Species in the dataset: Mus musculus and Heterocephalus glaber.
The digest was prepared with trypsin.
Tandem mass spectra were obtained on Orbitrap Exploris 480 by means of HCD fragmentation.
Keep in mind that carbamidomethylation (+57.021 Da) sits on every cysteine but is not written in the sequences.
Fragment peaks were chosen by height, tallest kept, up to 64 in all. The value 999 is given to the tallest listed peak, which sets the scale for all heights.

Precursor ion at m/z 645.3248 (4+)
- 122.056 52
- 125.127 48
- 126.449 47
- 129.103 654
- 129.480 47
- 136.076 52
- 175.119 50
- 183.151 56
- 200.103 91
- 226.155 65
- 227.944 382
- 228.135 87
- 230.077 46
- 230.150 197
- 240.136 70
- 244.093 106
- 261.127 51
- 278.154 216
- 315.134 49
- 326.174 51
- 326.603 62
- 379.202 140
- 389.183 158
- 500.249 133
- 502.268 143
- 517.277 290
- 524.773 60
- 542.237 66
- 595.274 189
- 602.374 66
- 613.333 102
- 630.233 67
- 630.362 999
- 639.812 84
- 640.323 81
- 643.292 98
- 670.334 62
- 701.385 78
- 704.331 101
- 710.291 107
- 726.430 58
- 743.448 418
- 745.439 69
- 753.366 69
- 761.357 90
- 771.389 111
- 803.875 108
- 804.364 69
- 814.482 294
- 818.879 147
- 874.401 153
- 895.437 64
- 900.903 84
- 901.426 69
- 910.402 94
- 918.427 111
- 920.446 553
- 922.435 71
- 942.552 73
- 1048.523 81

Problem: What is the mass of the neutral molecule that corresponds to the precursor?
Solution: The value is 2577.270 Da, the product of (m/z − 1.00728) and 4.

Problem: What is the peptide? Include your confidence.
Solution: KPYQLIAQDNETEKPLDSETKM (99%)

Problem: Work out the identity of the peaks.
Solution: y2 278.154 | y3 379.202 | y5 595.274 | y6 710.291 | y8 920.446 | y9 1048.523 | y9++ 524.773 | y11++ 639.812 | y12++ 704.331 | y13++ 761.357 | y14++ 818.879 | y16++ 918.427 | b2 226.155 | b4 517.277 | b5 630.362 | b6 743.448 | b7 814.482 | b8 942.552 | y2-NH3 261.127 | y15-NH3++ 874.401 | b4-NH3 500.249 | b5-NH3 613.333 | b6-NH3 726.430 | internal-AQ 200.103 | internal-DN 230.077 | internal-TK 230.150 | internal-QD 244.093 | internal-PLD 326.174 | internal-PYQ 389.183 | internal-PYQL 502.268 | internal-PLDSET 643.292 | imm. Y 136.076

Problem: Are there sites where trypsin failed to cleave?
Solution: The count is 1, after K21.